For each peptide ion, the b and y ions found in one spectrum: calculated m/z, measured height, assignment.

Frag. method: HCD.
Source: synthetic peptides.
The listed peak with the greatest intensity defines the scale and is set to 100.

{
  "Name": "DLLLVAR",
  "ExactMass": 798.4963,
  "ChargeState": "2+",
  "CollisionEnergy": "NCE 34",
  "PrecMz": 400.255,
  "peaks": [[175.119, 36, "y(1)"], [229.118, 52, "b(2)"], [246.156, 14, "y(2)"], [342.202, 8, "b(3)"], [345.224, 54, "y(3)"], [458.309, 100, "y(4)"], [571.393, 90, "y(5)"]]
}

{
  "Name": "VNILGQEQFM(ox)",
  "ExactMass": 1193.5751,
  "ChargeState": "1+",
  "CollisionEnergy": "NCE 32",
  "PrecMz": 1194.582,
  "peaks": [[166.053, 35, "y(1)"], [214.119, 81, "b(2)"], [313.122, 86, "y(2)"], [327.203, 100, "b(3)"], [440.287, 18, "b(4)"], [441.180, 19, "y(3)"], [497.308, 15, "b(5)"], [570.223, 10, "y(4)"], [625.367, 20, "b(6)"], [754.409, 21, "b(7)"], [755.303, 17, "y(6)"], [868.387, 15, "y(7)"], [882.468, 8, "b(8)"], [1029.536, 7, "b(9)"]]
}

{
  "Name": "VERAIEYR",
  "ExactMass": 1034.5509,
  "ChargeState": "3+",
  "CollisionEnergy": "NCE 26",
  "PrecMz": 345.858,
  "peaks": [[175.119, 4, "y(1)"], [228.632, 2, "b(4)^2"], [338.182, 21, "y(2)"], [385.219, 3, "b(3)"], [404.227, 16, "y(6)^2"], [456.257, 6, "b(4)"], [467.225, 16, "y(3)"], [468.749, 100, "y(7)^2"], [569.341, 2, "b(5)"], [580.309, 2, "y(4)"], [651.346, 4, "y(5)"]]
}

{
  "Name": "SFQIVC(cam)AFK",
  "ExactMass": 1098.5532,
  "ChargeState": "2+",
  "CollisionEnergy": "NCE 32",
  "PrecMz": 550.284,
  "peaks": [[147.113, 15, "y(1)"], [235.108, 45, "b(2)"], [294.181, 22, "y(2)"], [312.662, 8, "y(5)^2"], [363.166, 32, "b(3)"], [365.218, 22, "y(3)"], [476.250, 5, "b(4)"], [525.249, 70, "y(4)"], [624.317, 92, "y(5)"], [737.401, 100, "y(6)"], [865.460, 75, "y(7)"]]
}